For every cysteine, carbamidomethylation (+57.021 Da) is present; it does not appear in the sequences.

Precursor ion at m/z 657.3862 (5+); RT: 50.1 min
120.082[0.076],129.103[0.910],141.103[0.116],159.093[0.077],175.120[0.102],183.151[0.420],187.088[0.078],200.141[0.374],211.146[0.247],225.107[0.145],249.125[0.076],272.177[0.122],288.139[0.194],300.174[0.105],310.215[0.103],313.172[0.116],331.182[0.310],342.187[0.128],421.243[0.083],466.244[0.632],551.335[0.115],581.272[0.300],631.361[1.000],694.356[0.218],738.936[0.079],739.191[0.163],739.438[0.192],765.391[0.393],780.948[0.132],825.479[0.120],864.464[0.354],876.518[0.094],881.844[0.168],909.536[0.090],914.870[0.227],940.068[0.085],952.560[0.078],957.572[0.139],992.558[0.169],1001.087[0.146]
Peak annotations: 175.120 is y(1) +R | 466.244 is y(4) +AGY | 581.272 is y(5) +D | 694.356 is y(6) +I | 765.391 is y(7) +A | 864.464 is y(8) +V | 992.558 is y(9) +K | 957.572 is y(18)++ | 1001.087 is y(19)++ +S | 881.844 is y(25)+++ | 914.870 is y(26)+++ +V | 952.560 is y(27)+++ +I | 200.141 is b(2) +AK | 331.182 is b(3) +M | 313.172 is b(3)-H2O | 183.151 is int. PI-CO | 211.146 is int. PI | 310.215 is int. PIV | 342.187 is int. MPI | 159.093 is imm W
Assignment: AKMPIVGLGTWKSPLGKVKEAVKVAIDAGYR
Probability correct: 90%
Modified residues: none
Theoretical neutral mass: 3281.8686 Da
Error: +7.9 ppm
Share of listed intensity explained: 54%
Organism: Homo sapiens

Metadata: Species of origin: Homo sapiens. For digestion, trypsin was used. Fragmented by HCD.